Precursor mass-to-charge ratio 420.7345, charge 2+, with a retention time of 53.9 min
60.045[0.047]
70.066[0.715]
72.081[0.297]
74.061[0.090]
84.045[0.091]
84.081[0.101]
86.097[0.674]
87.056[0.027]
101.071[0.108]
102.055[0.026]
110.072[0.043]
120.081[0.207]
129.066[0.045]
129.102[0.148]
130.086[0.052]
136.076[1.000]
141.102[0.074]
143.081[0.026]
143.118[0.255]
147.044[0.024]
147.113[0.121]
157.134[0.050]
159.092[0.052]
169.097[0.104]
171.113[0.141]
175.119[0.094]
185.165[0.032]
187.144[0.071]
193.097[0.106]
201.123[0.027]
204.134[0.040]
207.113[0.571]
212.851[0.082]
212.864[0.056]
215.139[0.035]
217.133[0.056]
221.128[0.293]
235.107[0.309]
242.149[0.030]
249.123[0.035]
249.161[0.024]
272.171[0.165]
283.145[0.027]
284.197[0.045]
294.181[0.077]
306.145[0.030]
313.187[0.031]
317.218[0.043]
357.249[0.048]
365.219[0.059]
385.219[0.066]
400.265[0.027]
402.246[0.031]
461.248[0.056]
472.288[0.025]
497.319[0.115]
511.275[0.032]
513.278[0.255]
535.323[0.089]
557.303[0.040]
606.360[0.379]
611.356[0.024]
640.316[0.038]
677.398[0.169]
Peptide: YAAGLAFK (confidence 0.99)
PTMs: none; Molecular formula: C41H61N9O10; Calculated monoisotopic mass: 839.4541 Da; Error: +0.4 ppm; Intensity explained: 56%; Bond coverage: 6 of 7; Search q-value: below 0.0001; Source protein: Importin-95 (CNAG_00988, J9VRB1); Residues: 55-62; Observed mass: 839.454 Da; Order not fixed by the main ion series: G4-L5
Fragment annotation: 84.081 immonium K-NH3; 86.097 immonium L/I; 101.071 int(AG-CO); 120.081 immonium F; 129.066 int(AG); 129.102 y1-H2O; 130.086 y1-NH3; 136.076 immonium Y; 143.081 int(AA); 143.118 int(GL-CO); 147.113 y1; 171.113 int(GL); 207.113 a2; 235.107 b2; 242.149 int(AGL); 294.181 y2; 306.145 b3; 313.187 int(AAGL); 365.219 y3; 535.323 y5; 606.360 y6; 677.398 y7

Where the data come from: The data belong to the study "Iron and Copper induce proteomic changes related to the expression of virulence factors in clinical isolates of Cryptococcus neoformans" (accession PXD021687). Derived from Cryptococcus neoformans VNI. Recorded for this sample: strain: clinical isolate 2807 (VNI); material: cytoplasmic protein extract of yeast cells; medium: minimal medium. Proteolysis: trypsin. What were the spectra measured on? Q Exactive HF.